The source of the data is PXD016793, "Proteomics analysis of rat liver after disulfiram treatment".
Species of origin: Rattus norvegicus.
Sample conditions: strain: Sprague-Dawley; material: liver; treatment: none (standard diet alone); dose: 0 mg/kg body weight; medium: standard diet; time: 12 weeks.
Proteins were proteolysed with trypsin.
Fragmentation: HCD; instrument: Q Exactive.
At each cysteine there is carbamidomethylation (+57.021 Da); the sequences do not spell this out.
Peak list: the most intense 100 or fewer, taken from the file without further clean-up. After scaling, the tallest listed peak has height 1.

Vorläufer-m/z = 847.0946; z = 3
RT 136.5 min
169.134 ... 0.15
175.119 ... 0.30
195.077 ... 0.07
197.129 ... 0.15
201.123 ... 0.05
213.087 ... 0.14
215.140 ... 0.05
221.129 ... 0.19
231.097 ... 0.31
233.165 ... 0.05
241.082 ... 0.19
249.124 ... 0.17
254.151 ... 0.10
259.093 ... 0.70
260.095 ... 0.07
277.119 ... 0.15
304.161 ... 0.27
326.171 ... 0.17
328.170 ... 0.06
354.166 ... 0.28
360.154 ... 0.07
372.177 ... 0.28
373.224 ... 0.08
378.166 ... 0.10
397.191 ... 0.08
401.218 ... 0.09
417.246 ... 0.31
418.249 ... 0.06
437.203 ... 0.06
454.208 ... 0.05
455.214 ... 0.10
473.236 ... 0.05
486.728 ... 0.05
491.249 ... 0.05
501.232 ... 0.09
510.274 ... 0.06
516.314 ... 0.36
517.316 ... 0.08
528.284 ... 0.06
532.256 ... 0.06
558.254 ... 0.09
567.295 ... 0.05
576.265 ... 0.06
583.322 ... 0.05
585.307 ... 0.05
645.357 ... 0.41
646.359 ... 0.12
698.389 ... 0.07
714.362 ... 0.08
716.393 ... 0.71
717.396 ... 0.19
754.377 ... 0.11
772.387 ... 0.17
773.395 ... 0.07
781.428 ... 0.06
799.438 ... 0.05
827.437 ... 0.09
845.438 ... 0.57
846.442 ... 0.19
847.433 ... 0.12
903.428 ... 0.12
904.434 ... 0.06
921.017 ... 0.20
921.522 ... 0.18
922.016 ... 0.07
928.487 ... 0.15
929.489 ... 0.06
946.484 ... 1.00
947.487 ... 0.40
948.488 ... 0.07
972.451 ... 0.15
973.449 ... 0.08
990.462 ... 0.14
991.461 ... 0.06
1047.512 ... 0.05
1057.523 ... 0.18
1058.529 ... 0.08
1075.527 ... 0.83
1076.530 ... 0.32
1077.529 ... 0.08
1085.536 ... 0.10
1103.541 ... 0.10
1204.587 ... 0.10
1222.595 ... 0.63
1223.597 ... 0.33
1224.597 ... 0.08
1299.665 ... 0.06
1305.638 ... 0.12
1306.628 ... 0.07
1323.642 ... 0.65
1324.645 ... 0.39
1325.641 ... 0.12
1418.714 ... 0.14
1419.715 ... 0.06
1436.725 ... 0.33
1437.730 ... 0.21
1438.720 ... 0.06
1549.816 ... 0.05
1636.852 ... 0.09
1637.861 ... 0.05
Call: EEIFGPVMSILTFETEAEVLER - very strong, 99%
PTMs: none
Molecular formula: C114H179N25O38S
Calculated mass: 2538.2564 Da
Precursor error: +2.2 ppm
Share of listed intensity explained: 86%
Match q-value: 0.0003
Protein's organism: Rattus norvegicus
Measured neutral mass: 2538.262 Da
Order taken from the database: F4-G5, P6-V7
Peaks accounted for:
int. PV-CO	169.134
y1	175.119
int. PV	197.129
int. SI	201.123
int. LT	215.140
int. TF-CO	221.129
a2	231.097
b2-H2O	241.082
int. TF	249.124
int. GPV	254.151
b2	259.093
b2 iso1	260.095
int. FE	277.119
y2	304.161
int. PVM	328.170
b3-H2O	354.166
int. TFE-H2O	360.154
b3	372.177
int. TFE	378.166
int. FGPV	401.218
y3	417.246
y3 iso1	418.249
int. LTFE	491.249
b4-H2O	501.232
y4	516.314
y4 iso1	517.316
int. PVMSI	528.284
b5-H2O	558.254
b5	576.265
y5	645.357
y5 iso1	646.359
y6-H2O	698.389
y6	716.393
y6 iso1	717.396
b7-H2O	754.377
b7	772.387
b7 iso1	773.395
y7	845.438
y7 iso1	846.442
b8	903.428
b8 iso1	904.434
y8	946.484
y8 iso1	947.487
y8 iso2	948.488
b9-H2O	972.451
b9-H2O iso1	973.449
b9	990.462
b9 iso1	991.461
y9-H2O	1057.523
y9-H2O iso1	1058.529
y9	1075.527
y9 iso1	1076.530
y9 iso2	1077.529
b10-H2O	1085.536
b10	1103.541
y10-H2O	1204.587
y10	1222.595
y10 iso1	1223.597
y10 iso2	1224.597
b12-H2O	1299.665
y11-H2O	1305.638
y11	1323.642
y11 iso1	1324.645
y11 iso2	1325.641
y12-H2O	1418.714
y12-H2O iso1	1419.715
y12	1436.725
y12 iso1	1437.730
y13	1549.816
y14	1636.852
y14 iso1	1637.861